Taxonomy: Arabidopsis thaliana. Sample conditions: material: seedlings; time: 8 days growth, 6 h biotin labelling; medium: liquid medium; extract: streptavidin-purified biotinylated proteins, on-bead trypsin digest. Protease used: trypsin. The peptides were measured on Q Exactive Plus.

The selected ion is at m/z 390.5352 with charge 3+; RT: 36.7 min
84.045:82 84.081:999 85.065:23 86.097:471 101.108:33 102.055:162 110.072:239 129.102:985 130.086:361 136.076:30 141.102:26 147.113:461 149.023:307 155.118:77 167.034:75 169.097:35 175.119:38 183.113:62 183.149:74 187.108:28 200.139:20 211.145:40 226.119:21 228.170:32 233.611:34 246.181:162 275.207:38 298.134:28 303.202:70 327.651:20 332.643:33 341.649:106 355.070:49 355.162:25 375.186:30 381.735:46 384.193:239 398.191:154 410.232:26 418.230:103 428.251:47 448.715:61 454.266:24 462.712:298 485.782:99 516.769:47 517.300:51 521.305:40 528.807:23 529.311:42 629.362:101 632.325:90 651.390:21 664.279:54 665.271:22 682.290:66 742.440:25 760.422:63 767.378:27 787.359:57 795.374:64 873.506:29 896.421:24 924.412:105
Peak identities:
147.11 y1+ +K
246.18 y2+ +V
516.77 y9++
233.61 b4++
298.13 b5++ +E
682.29 b6+ +S
341.65 b6++
795.37 b7+ +I
398.19 b7++
924.41 b8+ +E
462.71 b8++
129.10 y1-H2O+
130.09 y1-NH3+
228.17 y2-H2O+
664.28 b6-H2O+
332.64 b6-H2O++
767.38 a7+
896.42 a8+
84.05 imm. E-H2O
84.08 imm. K-NH3
86.10 imm. L/I
101.11 imm. K
102.06 imm. E
110.07 imm. H
Best candidate: HGRDESIEVK
Certainty: almost certain, 99%
Mods: none
Molecular formula: C48H80N16O18
Calculated mass: 1168.5836 Da
Cleavages seen: 7 of 9
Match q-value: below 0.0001
Measured neutral mass: 1168.584 Da
Order not fixed by the main ion series: G2-D4